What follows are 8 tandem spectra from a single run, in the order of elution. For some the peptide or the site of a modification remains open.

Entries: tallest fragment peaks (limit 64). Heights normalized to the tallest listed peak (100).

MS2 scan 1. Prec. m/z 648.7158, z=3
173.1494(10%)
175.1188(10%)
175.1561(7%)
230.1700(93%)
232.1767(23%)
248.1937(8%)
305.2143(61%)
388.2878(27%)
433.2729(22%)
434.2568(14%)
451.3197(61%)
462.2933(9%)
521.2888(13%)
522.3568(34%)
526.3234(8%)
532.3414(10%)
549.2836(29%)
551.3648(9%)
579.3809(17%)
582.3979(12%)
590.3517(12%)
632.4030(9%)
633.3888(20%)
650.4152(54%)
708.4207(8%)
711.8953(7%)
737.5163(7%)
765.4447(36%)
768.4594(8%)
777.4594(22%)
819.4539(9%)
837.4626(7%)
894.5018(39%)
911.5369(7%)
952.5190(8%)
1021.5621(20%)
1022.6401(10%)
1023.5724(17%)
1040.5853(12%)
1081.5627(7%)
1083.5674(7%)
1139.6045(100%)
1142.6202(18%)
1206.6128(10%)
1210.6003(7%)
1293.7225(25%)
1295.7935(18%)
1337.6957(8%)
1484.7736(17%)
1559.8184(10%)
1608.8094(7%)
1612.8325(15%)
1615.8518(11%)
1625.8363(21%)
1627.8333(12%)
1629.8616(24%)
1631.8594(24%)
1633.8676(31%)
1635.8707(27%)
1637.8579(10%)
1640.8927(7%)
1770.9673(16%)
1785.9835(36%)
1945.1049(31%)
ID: [+304.2071]-K[+304.2071]GEGAQN[+0.9840]QAK[+304.2071] (very high)
Intensity explained: 26%
Fragment annotation:
173.1494(10%) <none>
175.1188(10%) <none>
175.1561(7%) <none>
230.1700(93%) <none>
232.1767(23%) <none>
248.1937(8%) <none>
305.2143(61%) <whole tag>
388.2878(27%) <none>
433.2729(22%) <none>
434.2568(14%) <none>
451.3197(61%) <y1>
462.2933(9%) <b3 2+>
521.2888(13%) <none>
522.3568(34%) <y2>
526.3234(8%) <b5 2+>
532.3414(10%) <none>
549.2836(29%) <none>
551.3648(9%) <none>
579.3809(17%) <none>
582.3979(12%) <none>
590.3517(12%) <b6 2+>
632.4030(9%) <y3-H2O>
633.3888(20%) <y3-NH3>
650.4152(54%) <y3>
708.4207(8%) <none>
711.8953(7%) <b8 2+>
737.5163(7%) <b1>
765.4447(36%) <y4>
768.4594(8%) <none>
777.4594(22%) <none>
819.4539(9%) <none>
837.4626(7%) <none>
894.5018(39%) <none>
911.5369(7%) <none>
952.5190(8%) <none>
1021.5621(20%) <y7>
1022.6401(10%) <none>
1023.5724(17%) <none>
1040.5853(12%) <none>
1081.5627(7%) <none>
1083.5674(7%) <none>
1139.6045(100%) <none>
1142.6202(18%) <none>
1206.6128(10%) <none>
1210.6003(7%) <none>
1293.7225(25%) <none>
1295.7935(18%) <none>
1337.6957(8%) <none>
1484.7736(17%) <none>
1559.8184(10%) <none>
1608.8094(7%) <none>
1612.8325(15%) <none>
1615.8518(11%) <none>
1625.8363(21%) <none>
1627.8333(12%) <none>
1629.8616(24%) <none>
1631.8594(24%) <none>
1633.8676(31%) <none>
1635.8707(27%) <none>
1637.8579(10%) <none>
1640.8927(7%) <none>
1770.9673(16%) <none>
1785.9835(36%) <none>
1945.1049(31%) <none>

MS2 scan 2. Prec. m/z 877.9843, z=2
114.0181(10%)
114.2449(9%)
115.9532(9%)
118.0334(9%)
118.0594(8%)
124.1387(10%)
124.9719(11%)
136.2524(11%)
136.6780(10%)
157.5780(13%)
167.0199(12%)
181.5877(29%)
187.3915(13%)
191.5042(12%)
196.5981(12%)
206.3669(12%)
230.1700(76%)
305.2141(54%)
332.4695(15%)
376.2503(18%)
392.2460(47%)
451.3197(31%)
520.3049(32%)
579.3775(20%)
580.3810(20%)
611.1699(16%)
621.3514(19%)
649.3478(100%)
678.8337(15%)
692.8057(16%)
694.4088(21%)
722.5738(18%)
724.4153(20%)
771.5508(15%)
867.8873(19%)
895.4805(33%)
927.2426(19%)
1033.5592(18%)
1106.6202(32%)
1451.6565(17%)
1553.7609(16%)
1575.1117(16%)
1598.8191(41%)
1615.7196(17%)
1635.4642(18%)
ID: [+304.2071]-SQEPISNDQK[+304.2071] with an M+1 precursor (very high)
Intensity explained: 38%
Fragment annotation:
114.0181(10%) <none>
114.2449(9%) <none>
115.9532(9%) <none>
118.0334(9%) <none>
118.0594(8%) <none>
124.1387(10%) <none>
124.9719(11%) <none>
136.2524(11%) <none>
136.6780(10%) <none>
157.5780(13%) <none>
167.0199(12%) <none>
181.5877(29%) <none>
187.3915(13%) <none>
191.5042(12%) <none>
196.5981(12%) <none>
206.3669(12%) <none>
230.1700(76%) <none>
305.2141(54%) <whole tag>
332.4695(15%) <none>
376.2503(18%) <none>
392.2460(47%) <b1>
451.3197(31%) <y1>
520.3049(32%) <b2>
579.3775(20%) <y2>
580.3810(20%) <y2 M+1>
611.1699(16%) <none>
621.3514(19%) <a3>
649.3478(100%) <b3>
678.8337(15%) <none>
692.8057(16%) <none>
694.4088(21%) <y3>
722.5738(18%) <none>
724.4153(20%) <none>
771.5508(15%) <none>
867.8873(19%) <none>
895.4805(33%) <y5>
927.2426(19%) <none>
1033.5592(18%) <none>
1106.6202(32%) <none>
1451.6565(17%) <none>
1553.7609(16%) <none>
1575.1117(16%) <none>
1598.8191(41%) <none>
1615.7196(17%) <none>
1635.4642(18%) <none>

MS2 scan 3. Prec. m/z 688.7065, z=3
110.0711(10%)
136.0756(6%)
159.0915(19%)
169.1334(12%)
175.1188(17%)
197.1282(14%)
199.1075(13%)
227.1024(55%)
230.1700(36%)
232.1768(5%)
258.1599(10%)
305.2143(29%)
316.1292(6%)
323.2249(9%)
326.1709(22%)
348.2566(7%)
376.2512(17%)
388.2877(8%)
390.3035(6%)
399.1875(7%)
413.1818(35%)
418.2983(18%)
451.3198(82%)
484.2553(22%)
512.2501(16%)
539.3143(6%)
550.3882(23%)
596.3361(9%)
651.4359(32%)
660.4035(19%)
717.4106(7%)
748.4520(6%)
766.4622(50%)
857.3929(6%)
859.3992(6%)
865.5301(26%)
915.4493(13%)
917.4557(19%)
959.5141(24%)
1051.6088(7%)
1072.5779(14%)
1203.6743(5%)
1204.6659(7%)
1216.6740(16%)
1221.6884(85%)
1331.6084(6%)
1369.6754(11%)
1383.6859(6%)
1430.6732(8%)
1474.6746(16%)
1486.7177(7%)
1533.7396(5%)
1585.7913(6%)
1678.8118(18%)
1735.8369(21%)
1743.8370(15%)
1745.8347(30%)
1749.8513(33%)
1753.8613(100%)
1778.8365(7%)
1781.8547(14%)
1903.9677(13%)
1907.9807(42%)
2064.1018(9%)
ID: [+304.2071]-AYGPGIEPTGNMVK[+304.2071] + a sodium ion in place of a proton (+21.982 Da) (site open) (low)
Fragment annotation:
110.0711(10%) <none>
136.0756(6%) <Y immonium>
159.0915(19%) <none>
169.1334(12%) <none>
175.1188(17%) <none>
197.1282(14%) <none>
199.1075(13%) <none>
227.1024(55%) <none>
230.1700(36%) <none>
232.1768(5%) <none>
258.1599(10%) <none>
305.2143(29%) <whole tag>
316.1292(6%) <none>
323.2249(9%) <none>
326.1709(22%) <none>
348.2566(7%) <a1>
376.2512(17%) <b1>
388.2877(8%) <none>
390.3035(6%) <none>
399.1875(7%) <none>
413.1818(35%) <none>
418.2983(18%) <none>
451.3198(82%) <y1>
484.2553(22%) <none>
512.2501(16%) <none>
539.3143(6%) <b2>
550.3882(23%) <y2>
596.3361(9%) <b3>
651.4359(32%) <none>
660.4035(19%) <none>
717.4106(7%) <none>
748.4520(6%) <none>
766.4622(50%) <none>
857.3929(6%) <none>
859.3992(6%) <none>
865.5301(26%) <none>
915.4493(13%) <none>
917.4557(19%) <none>
959.5141(24%) <none>
1051.6088(7%) <none>
1072.5779(14%) <none>
1203.6743(5%) <none>
1204.6659(7%) <none>
1216.6740(16%) <none>
1221.6884(85%) <none>
1331.6084(6%) <none>
1369.6754(11%) <none>
1383.6859(6%) <b11>
1430.6732(8%) <none>
1474.6746(16%) <none>
1486.7177(7%) <none>
1533.7396(5%) <none>
1585.7913(6%) <none>
1678.8118(18%) <none>
1735.8369(21%) <none>
1743.8370(15%) <none>
1745.8347(30%) <none>
1749.8513(33%) <none>
1753.8613(100%) <none>
1778.8365(7%) <none>
1781.8547(14%) <none>
1903.9677(13%) <none>
1907.9807(42%) <none>
2064.1018(9%) <precursor>

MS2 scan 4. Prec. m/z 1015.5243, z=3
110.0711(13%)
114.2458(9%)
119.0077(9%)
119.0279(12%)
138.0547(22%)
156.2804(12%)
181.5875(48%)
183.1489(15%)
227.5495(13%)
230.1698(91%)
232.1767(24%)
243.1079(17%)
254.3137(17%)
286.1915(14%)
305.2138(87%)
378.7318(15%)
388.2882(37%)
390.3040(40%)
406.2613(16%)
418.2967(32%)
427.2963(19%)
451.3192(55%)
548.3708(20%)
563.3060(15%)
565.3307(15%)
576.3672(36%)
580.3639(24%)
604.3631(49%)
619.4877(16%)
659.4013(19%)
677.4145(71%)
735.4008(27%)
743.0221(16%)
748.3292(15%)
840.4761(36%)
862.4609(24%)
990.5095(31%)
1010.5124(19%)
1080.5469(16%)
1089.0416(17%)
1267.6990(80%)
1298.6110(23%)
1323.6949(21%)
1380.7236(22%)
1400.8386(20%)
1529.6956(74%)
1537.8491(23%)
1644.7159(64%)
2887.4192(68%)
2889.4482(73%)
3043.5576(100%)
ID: [+304.2071]-LGEMWNNTAADDK[+304.2071]QPYEK[+304.2071] with a sodium ion in place of a proton (+21.982 Da) (unlocalised) (high)
Fragment annotation:
110.0711(13%) <none>
114.2458(9%) <none>
119.0077(9%) <none>
119.0279(12%) <none>
138.0547(22%) <none>
156.2804(12%) <none>
181.5875(48%) <none>
183.1489(15%) <none>
227.5495(13%) <none>
230.1698(91%) <none>
232.1767(24%) <none>
243.1079(17%) <none>
254.3137(17%) <none>
286.1915(14%) <none>
305.2138(87%) <whole tag>
378.7318(15%) <none>
388.2882(37%) <none>
390.3040(40%) <a1>
406.2613(16%) <none>
418.2967(32%) <b1>
427.2963(19%) <none>
451.3192(55%) <y1>
548.3708(20%) <none>
563.3060(15%) <none>
565.3307(15%) <none>
576.3672(36%) <a3>
580.3639(24%) <y2>
604.3631(49%) <b3>
619.4877(16%) <none>
659.4013(19%) <none>
677.4145(71%) <none>
735.4008(27%) <b4>
743.0221(16%) <none>
748.3292(15%) <none>
840.4761(36%) <y4>
862.4609(24%) <y9 2+>
990.5095(31%) <none>
1010.5124(19%) <none>
1080.5469(16%) <none>
1089.0416(17%) <none>
1267.6990(80%) <none>
1298.6110(23%) <none>
1323.6949(21%) <none>
1380.7236(22%) <none>
1400.8386(20%) <y6>
1529.6956(74%) <b11>
1537.8491(23%) <none>
1644.7159(64%) <b12>
2887.4192(68%) <none>
2889.4482(73%) <none>
3043.5576(100%) <none>

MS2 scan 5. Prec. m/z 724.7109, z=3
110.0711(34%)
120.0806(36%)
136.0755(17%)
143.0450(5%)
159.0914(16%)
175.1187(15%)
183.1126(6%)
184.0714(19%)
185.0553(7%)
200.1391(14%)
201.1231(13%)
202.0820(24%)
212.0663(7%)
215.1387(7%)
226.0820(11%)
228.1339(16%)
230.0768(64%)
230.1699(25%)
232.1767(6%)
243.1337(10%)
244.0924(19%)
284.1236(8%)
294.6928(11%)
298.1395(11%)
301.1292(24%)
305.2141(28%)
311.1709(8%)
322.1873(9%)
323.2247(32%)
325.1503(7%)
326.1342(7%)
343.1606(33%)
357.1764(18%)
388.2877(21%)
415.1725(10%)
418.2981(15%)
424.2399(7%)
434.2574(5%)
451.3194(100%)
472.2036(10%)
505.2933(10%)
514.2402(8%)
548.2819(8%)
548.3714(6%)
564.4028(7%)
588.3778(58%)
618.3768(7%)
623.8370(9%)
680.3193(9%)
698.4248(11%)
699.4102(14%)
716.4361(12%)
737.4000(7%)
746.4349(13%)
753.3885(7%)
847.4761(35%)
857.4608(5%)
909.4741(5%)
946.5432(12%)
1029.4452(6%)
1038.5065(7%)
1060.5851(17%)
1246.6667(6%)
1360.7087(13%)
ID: NDIENILNWNVMQHK[+304.2071] (very high)
Intensity explained: 66%
Fragment annotation:
110.0711(34%) <H immonium>
120.0806(36%) <none>
136.0755(17%) <none>
143.0450(5%) <none>
159.0914(16%) <W immonium>
175.1187(15%) <none>
183.1126(6%) <none>
184.0714(19%) <none>
185.0553(7%) <none>
200.1391(14%) <internal NI-CO>
201.1231(13%) <none>
202.0820(24%) <a2>
212.0663(7%) <b2-H2O>
215.1387(7%) <internal IE-CO>
226.0820(11%) <internal EN-H2O>
228.1339(16%) <internal NI>
230.0768(64%) <b2>
230.1699(25%) <none>
232.1767(6%) <none>
243.1337(10%) <internal IE>
244.0924(19%) <internal EN>
284.1236(8%) <none>
294.6928(11%) <y2 2+>
298.1395(11%) <none>
301.1292(24%) <internal NW>
305.2141(28%) <whole tag>
311.1709(8%) <none>
322.1873(9%) <none>
323.2247(32%) <none>
325.1503(7%) <b3-H2O>
326.1342(7%) <b3-NH3>
343.1606(33%) <b3>
357.1764(18%) <internal IEN>
388.2877(21%) <none>
415.1725(10%) <internal NWN>
418.2981(15%) <none>
424.2399(7%) <y4 2+>
434.2574(5%) <none>
451.3194(100%) <y1>
472.2036(10%) <b4>
505.2933(10%) <none>
514.2402(8%) <internal NWNV>
548.2819(8%) <none>
548.3714(6%) <none>
564.4028(7%) <none>
588.3778(58%) <y2>
618.3768(7%) <none>
623.8370(9%) <y7 2+>
680.3193(9%) <none>
698.4248(11%) <y3-H2O>
699.4102(14%) <y3-NH3>
716.4361(12%) <y3>
737.4000(7%) <y9 2+>
746.4349(13%) <none>
753.3885(7%) <none>
847.4761(35%) <y4>
857.4608(5%) <none>
909.4741(5%) <none>
946.5432(12%) <y5>
1029.4452(6%) <none>
1038.5065(7%) <none>
1060.5851(17%) <y6>
1246.6667(6%) <y7>
1360.7087(13%) <y8>

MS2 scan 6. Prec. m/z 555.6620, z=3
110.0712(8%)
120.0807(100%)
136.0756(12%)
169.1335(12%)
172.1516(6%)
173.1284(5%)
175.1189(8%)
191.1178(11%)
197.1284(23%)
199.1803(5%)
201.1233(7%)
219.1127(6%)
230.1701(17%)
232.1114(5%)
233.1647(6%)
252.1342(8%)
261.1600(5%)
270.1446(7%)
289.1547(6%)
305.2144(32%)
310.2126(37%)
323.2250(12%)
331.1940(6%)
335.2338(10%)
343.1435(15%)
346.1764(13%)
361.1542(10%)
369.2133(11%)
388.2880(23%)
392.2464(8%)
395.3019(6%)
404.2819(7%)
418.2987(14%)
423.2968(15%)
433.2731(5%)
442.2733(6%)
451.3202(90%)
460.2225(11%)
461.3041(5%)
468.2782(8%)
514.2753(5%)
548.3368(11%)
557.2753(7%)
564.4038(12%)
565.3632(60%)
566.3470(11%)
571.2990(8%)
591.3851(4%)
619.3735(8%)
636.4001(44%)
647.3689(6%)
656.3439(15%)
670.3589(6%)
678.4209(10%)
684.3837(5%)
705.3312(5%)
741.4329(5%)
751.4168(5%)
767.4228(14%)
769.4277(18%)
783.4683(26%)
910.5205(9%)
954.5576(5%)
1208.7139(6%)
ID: LSC[+57.0215]VPVLIFANK[+304.2071] (very high)
Intensity explained: 65%
Fragment annotation:
110.0712(8%) <none>
120.0807(100%) <F immonium>
136.0756(12%) <none>
169.1335(12%) <internal VP-CO>
172.1516(6%) <none>
173.1284(5%) <a2>
175.1189(8%) <none>
191.1178(11%) <internal FA-CO>
197.1284(23%) <internal VP>
199.1803(5%) <none>
201.1233(7%) <b2>
219.1127(6%) <internal FA>
230.1701(17%) <none>
232.1114(5%) <none>
233.1647(6%) <internal IF-CO>
252.1342(8%) <none>
261.1600(5%) <internal IF>
270.1446(7%) <none>
289.1547(6%) <none>
305.2144(32%) <whole tag>
310.2126(37%) <internal PVL>
323.2250(12%) <none>
331.1940(6%) <none>
335.2338(10%) <none>
343.1435(15%) <b3-H2O>
346.1764(13%) <none>
361.1542(10%) <b3>
369.2133(11%) <none>
388.2880(23%) <none>
392.2464(8%) <none>
395.3019(6%) <none>
404.2819(7%) <none>
418.2987(14%) <none>
423.2968(15%) <internal PVLI>
433.2731(5%) <none>
442.2733(6%) <none>
451.3202(90%) <y1>
460.2225(11%) <b4>
461.3041(5%) <none>
468.2782(8%) <none>
514.2753(5%) <none>
548.3368(11%) <y2-NH3>
557.2753(7%) <b5>
564.4038(12%) <none>
565.3632(60%) <y2>
566.3470(11%) <none>
571.2990(8%) <none>
591.3851(4%) <none>
619.3735(8%) <y3-NH3>
636.4001(44%) <y3>
647.3689(6%) <none>
656.3439(15%) <b6>
670.3589(6%) <none>
678.4209(10%) <none>
684.3837(5%) <none>
705.3312(5%) <none>
741.4329(5%) <a7>
751.4168(5%) <b7-H2O>
767.4228(14%) <none>
769.4277(18%) <b7>
783.4683(26%) <y4>
910.5205(9%) <none>
954.5576(5%) <none>
1208.7139(6%) <none>

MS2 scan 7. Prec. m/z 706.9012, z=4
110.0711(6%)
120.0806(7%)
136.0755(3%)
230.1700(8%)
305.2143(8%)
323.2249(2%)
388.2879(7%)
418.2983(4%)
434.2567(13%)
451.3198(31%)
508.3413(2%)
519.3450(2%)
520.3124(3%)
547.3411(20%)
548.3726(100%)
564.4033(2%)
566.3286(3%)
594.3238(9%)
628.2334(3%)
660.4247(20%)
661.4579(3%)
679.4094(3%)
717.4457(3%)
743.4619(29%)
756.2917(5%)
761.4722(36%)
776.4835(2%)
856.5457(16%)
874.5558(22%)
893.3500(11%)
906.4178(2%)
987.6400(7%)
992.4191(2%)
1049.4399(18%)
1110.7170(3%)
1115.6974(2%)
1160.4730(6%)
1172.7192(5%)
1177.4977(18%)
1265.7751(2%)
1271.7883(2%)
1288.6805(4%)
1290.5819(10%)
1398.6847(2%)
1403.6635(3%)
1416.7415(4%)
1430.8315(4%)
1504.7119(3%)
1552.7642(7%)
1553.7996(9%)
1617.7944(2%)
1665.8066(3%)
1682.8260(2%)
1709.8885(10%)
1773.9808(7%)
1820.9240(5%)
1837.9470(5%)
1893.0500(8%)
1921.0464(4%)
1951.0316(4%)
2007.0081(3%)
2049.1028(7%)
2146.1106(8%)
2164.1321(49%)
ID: not identified

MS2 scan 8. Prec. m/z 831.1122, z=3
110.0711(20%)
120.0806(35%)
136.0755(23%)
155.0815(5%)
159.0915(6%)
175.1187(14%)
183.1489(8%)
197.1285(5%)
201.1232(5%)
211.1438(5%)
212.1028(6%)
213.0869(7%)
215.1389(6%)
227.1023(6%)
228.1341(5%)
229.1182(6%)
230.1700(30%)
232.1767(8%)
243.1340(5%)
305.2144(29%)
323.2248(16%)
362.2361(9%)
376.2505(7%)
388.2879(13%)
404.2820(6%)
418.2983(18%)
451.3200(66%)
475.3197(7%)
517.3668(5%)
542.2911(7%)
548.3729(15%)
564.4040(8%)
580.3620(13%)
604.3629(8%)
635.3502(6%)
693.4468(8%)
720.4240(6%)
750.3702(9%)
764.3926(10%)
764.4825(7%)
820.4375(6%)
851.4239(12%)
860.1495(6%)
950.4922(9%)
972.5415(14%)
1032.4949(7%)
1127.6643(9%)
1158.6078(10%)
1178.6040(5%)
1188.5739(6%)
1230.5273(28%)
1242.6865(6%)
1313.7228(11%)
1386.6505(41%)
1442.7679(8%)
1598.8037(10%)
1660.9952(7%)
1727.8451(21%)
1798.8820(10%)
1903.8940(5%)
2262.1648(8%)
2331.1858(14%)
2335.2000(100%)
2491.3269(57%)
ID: [+304.2071]-GLC[+57.0215]ESVVEADLVEALEK[+304.2071] + a sodium ion in place of a proton (+21.982 Da) (site open) (high)
Fragment annotation:
110.0711(20%) <none>
120.0806(35%) <none>
136.0755(23%) <none>
155.0815(5%) <none>
159.0915(6%) <none>
175.1187(14%) <none>
183.1489(8%) <none>
197.1285(5%) <none>
201.1232(5%) <none>
211.1438(5%) <none>
212.1028(6%) <none>
213.0869(7%) <none>
215.1389(6%) <none>
227.1023(6%) <none>
228.1341(5%) <none>
229.1182(6%) <none>
230.1700(30%) <none>
232.1767(8%) <none>
243.1340(5%) <none>
305.2144(29%) <whole tag>
323.2248(16%) <none>
362.2361(9%) <b1>
376.2505(7%) <none>
388.2879(13%) <none>
404.2820(6%) <none>
418.2983(18%) <none>
451.3200(66%) <y1>
475.3197(7%) <b2>
517.3668(5%) <none>
542.2911(7%) <none>
548.3729(15%) <none>
564.4040(8%) <none>
580.3620(13%) <y2>
604.3629(8%) <none>
635.3502(6%) <b3>
693.4468(8%) <y3>
720.4240(6%) <none>
750.3702(9%) <none>
764.3926(10%) <b4>
764.4825(7%) <y4>
820.4375(6%) <none>
851.4239(12%) <b5>
860.1495(6%) <none>
950.4922(9%) <b6>
972.5415(14%) <none>
1032.4949(7%) <none>
1127.6643(9%) <none>
1158.6078(10%) <none>
1178.6040(5%) <b8>
1188.5739(6%) <none>
1230.5273(28%) <none>
1242.6865(6%) <y8>
1313.7228(11%) <y9>
1386.6505(41%) <b10>
1442.7679(8%) <y10>
1598.8037(10%) <b12>
1660.9952(7%) <none>
1727.8451(21%) <b13>
1798.8820(10%) <b14>
1903.8940(5%) <none>
2262.1648(8%) <none>
2331.1858(14%) <none>
2335.2000(100%) <none>
2491.3269(57%) <precursor>

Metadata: Species sampled: Mus musculus. The study asks whether the phosphatases Phlpp1 and Phlpp2 regulate endochondral ossification and how their loss changes chondrocyte signaling. Chondrocytes from wild type, Phlpp1-/-, Phlpp2-/- and Phlpp1/2 double knockout mice were profiled by TMTpro-multiplexed total and phospho-proteomics, alongside transcriptomics. Sample conditions: material: chondrocytes; extract: total protein (unenriched); fraction: 07. Peptides were produced with trypsin as the protease. What were the spectra measured on? Orbitrap Fusion Lumos.